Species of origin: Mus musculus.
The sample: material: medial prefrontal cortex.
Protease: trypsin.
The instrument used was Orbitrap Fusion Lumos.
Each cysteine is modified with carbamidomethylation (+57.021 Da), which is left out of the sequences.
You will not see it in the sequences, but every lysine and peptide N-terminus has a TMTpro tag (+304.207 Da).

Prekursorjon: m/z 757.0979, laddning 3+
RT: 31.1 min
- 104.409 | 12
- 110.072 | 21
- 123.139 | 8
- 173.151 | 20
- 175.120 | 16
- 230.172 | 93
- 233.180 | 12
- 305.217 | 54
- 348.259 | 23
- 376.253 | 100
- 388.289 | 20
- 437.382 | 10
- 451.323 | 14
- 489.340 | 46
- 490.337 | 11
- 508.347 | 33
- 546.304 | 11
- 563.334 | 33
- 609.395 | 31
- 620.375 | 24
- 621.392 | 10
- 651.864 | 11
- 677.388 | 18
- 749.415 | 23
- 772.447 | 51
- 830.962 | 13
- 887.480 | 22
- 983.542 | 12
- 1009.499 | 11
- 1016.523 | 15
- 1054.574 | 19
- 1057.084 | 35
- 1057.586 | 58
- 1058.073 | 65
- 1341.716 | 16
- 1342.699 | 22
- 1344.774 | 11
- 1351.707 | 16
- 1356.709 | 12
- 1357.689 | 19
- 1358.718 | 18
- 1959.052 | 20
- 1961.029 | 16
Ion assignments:
y1 +K 451.323
y2 +G 508.347
y3 +T 609.395
y4 +Y 772.447
y5 +D 887.480
y6 +E 1016.523
b1 +A 376.253
b2 +I 489.340
b3 +M 620.375
b4 +G 677.388
b9²⁺ 749.415
b10²⁺ +Y 830.962
a1 348.259
tag ion 305.217
Sequence: AIMGSGKEDYTGK
Confidence: confident
Runners-up: nothing close
Molecular formula: C81[13C]21H168N18[15N]6O30S; Theoretical neutral mass: 2268.2606 Da; Mass error: +5.0 ppm; Share of listed intensity explained: 42%; Protein: Spermine synthase (Sms, P97355); Residues: 180-192; Neutral mass: 2268.272 Da; Order taken from the database: S5-K7